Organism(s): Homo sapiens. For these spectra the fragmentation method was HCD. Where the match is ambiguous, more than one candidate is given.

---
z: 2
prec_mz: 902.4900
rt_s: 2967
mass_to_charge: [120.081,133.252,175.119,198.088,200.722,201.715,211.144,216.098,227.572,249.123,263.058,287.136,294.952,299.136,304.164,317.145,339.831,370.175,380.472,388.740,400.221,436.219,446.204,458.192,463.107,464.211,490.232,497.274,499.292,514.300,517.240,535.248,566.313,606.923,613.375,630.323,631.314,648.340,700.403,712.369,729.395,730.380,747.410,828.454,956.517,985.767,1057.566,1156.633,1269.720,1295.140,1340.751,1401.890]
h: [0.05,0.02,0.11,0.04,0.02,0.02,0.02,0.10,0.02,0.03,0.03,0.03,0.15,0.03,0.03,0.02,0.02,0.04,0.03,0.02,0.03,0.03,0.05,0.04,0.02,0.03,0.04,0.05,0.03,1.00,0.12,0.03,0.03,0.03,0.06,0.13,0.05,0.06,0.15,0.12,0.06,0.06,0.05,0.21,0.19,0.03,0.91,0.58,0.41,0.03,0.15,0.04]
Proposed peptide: FTNTALVTQQSVPIER (confidence 0.99)
Modified residues: none; Elemental formula: C79H130N22O26; Precursor error: +7.1 ppm; Species: Homo sapiens
Ion assignments: 514.300 is y4+ | 1057.566 is y9+ | 1156.633 is y10+ | 1269.720 is y11+ | 828.454 is y7+ | 956.517 is y8+ | 700.403 is y6+ | 1340.751 is y12+ | 630.323 is b6-H2O+ | 517.240 is b5-H2O+ | 175.119 is y1+ | 216.098 is internal-TN | 648.340 is b6+ | 613.375 is y5+ | 730.380 is b7-NH3+ | 729.395 is b7-H2O+ | 446.204 is b4-H2O+ | 497.274 is y4-NH3+ | 631.314 is b6-NH3+ | 747.410 is b7+ | 120.081 is F immonium | 198.088 is internal-TN-H2O | 535.248 is b5+ | 249.123 is b2+ | 464.211 is b4+ | 299.136 is internal-TNT-H2O | 287.136 is y2-NH3+ | 436.219 is a4+ | 304.164 is y2+ | 400.221 is y3-NH3+ | 211.144 is internal-PI | 317.145 is internal-TNT